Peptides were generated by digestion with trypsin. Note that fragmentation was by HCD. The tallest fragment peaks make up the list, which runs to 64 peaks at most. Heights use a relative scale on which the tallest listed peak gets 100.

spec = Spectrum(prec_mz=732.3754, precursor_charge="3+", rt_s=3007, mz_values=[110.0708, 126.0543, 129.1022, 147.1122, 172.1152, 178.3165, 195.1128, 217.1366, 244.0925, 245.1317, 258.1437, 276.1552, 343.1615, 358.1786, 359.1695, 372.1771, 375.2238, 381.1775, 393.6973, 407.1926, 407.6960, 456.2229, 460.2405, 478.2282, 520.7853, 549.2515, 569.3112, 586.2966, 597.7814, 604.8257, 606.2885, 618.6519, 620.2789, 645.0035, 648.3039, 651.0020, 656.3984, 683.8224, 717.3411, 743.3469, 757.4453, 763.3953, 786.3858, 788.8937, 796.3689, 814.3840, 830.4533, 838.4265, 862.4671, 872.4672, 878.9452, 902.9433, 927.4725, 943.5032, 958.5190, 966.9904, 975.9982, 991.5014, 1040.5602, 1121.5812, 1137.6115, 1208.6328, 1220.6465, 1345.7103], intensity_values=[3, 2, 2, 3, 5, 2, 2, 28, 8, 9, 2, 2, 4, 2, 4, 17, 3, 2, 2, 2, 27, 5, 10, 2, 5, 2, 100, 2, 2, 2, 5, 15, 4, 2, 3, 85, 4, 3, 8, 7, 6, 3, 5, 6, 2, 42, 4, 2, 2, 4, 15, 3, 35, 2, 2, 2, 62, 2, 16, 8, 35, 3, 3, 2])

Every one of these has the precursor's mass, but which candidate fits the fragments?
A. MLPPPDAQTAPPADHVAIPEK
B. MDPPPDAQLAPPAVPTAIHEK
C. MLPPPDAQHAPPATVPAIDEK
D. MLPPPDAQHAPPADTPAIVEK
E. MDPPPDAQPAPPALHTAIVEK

Candidate D, MLPPPDAQHAPPADTPAIVEK.

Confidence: 99%
Matched peaks:
  110.0708 imm. H
  129.1022 y(1)-H2O+
  147.1122 y(1)+
  195.1128 int(PP)
  217.1366 a(2)+
  245.1317 b(2)+
  258.1437 y(2)-H2O+
  276.1552 y(2)+
  375.2238 y(3)+
  381.1775 int(PPDA)
  407.1926 int(PPPD)
  478.2282 int(PPPDA)
  520.7853 y(10)++
  569.3112 y(11)++
  604.8257 y(12)++
  606.2885 int(PPPDAQ)
  618.6519 y(18)+++
  620.2789 int(PDAQHA)
  651.0020 y(19)+++
  656.3984 y(6)+
  757.4453 y(7)+
  872.4672 y(8)+
  878.9452 y(17)++
  927.4725 y(18)++
  943.5032 y(9)+
  966.9904 y(19)-H2O++
  975.9982 y(19)++
  1040.5602 y(10)+
  1137.6115 y(11)+
  1345.7103 y(13)+